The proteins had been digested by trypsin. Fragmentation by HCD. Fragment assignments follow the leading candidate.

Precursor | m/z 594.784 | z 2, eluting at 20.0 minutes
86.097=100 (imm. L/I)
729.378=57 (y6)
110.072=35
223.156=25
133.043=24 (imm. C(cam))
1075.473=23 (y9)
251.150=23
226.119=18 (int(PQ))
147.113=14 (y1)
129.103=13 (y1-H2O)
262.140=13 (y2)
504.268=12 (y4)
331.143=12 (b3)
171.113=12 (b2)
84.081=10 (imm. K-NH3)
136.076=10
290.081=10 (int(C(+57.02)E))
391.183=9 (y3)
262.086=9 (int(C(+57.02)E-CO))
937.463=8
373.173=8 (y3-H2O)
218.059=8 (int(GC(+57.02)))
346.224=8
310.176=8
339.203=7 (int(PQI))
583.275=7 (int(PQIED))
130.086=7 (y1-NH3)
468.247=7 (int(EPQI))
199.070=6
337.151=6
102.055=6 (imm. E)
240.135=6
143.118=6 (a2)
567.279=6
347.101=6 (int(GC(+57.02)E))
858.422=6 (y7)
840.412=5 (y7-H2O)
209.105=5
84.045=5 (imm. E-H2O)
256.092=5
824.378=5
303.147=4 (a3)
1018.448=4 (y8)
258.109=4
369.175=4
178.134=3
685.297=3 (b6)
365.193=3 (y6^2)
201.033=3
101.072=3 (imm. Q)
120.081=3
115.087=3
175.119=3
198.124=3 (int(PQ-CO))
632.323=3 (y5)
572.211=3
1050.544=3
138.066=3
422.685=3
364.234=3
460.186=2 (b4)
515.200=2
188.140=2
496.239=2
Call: IGC(+57.02)EPQIEDK
Match probability: 0.99
Modified residues: carbamidomethylation on C3; Theoretical neutral mass: 1187.5492 Da; Intensity explained: 69%; Backbone bonds with an ion: 9 of 9; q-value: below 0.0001; Neutral mass: 1187.553 Da; Order taken from the database: none
Probably mixed in: HLIAADAGEYK [z=2] - b2 251.150, y2 310.176, b3 364.234, y4 496.239, y5 567.279, y8 824.378, y9 937.463, y10 1050.544